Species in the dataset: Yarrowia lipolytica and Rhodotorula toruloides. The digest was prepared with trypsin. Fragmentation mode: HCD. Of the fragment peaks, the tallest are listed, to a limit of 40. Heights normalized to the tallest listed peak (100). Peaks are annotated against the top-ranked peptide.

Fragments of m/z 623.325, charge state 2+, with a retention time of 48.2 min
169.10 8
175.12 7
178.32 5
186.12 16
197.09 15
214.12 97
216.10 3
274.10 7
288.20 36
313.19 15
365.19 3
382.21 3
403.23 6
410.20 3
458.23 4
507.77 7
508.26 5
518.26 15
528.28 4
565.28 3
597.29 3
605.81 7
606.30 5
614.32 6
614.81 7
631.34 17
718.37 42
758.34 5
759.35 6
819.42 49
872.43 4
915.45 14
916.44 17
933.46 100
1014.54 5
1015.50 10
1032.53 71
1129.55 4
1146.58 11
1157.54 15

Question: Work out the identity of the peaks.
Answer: 175.12 y1, 288.20 y2, 403.23 y3, 518.26 y4, 631.34 y5, 718.37 y6, 819.42 y7, 933.46 y8, 1032.53 y9, 1146.58 y10, 214.12 b2, 313.19 b3, 528.28 b5, 915.45 y8-18, 916.44 y8-17, 458.23 y8-18^2, 1015.50 y9-17, 507.77 y9-18^2, 508.26 y9-17^2, 1129.55 y10-17, 565.28 y10-17^2, 197.09 b2-17, 410.20 b4-17, 186.12 a2, 614.32 precursor-18^2, 614.81 precursor-17^2, 216.10 int. NT

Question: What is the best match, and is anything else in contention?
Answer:
#1 VNVNTSIDDLR - 99%

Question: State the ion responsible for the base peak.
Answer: The signal at m/z 933.46 is annotated y8: the last 8 residues (NTSIDDLR), charge 1+.

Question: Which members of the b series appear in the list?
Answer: b2, b3 and b5.

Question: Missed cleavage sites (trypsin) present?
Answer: Zero.

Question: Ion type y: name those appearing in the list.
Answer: y1, y2, y3, y4, y5, y6, y7, y8, y9 and y10.